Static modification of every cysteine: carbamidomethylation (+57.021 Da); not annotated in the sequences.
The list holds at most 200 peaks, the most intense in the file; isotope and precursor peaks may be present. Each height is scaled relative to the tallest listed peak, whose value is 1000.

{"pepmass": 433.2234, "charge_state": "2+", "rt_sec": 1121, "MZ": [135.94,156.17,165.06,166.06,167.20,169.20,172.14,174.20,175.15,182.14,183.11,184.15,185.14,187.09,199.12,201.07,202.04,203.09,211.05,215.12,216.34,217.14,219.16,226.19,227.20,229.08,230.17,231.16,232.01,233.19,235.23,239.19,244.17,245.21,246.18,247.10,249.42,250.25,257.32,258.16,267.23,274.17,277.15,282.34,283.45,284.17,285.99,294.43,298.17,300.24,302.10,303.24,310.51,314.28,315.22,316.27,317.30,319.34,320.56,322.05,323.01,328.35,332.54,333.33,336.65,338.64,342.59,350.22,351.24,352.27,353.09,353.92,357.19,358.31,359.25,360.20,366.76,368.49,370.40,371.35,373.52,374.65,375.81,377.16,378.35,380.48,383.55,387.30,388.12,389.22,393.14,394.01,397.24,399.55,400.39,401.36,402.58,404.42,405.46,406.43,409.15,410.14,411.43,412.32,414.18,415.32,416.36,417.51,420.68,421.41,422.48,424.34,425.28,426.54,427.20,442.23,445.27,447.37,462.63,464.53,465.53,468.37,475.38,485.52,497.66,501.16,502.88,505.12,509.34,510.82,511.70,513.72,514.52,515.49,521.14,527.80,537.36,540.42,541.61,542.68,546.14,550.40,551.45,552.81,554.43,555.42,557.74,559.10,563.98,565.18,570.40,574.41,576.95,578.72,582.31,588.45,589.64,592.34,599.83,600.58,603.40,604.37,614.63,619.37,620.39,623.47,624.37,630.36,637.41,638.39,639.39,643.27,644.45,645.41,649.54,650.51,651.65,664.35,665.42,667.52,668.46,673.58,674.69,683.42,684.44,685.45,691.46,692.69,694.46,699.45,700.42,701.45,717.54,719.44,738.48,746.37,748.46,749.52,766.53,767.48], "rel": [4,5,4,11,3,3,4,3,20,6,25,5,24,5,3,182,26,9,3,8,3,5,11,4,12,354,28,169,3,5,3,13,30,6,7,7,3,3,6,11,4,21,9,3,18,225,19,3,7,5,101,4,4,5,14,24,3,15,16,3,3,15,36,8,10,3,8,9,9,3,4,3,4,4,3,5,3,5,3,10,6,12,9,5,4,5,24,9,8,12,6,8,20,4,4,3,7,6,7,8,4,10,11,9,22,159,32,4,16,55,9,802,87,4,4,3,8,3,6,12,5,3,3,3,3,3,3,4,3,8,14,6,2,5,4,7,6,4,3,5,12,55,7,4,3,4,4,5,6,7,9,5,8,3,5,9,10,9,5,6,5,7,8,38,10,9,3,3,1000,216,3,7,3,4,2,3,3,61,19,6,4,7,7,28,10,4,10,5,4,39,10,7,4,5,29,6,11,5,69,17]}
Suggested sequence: VESEFVR
Estimated probability: 99%
PTMs: none
Formula: C38H60N10O13
Precursor error: -2.2 ppm
Intensity explained: 56%
Bonds covered: 5 of 6
Species: Bacillus subtilis
Cleavage: one end was not made by the enzyme
Marked peaks: a2 at 201.07; b2 at 229.08; y2 at 274.17; b3 at 316.27; y3 at 421.41; y3 M+1 at 422.48; prec-H2O++ at 424.34; y4 at 550.40; y4 M+1 at 551.45; y5-H2O at 619.37; y5-H2O M+1 at 620.39; y5 at 637.41; y5 M+1 at 638.39; y6 at 766.53; y6 M+1 at 767.48

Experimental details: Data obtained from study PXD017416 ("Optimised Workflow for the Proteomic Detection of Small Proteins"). The sample originates from Bacillus subtilis subsp. subtilis str. 168. Recorded for this sample: strain: 168 trp+; material: cells (intracellular proteins); extract: Arg-C digest; method: LTQ Orbitrap Elite, CID. Ion dissociation was performed by CID. Fragment masses are of low resolution, good to about 0.5 m/z.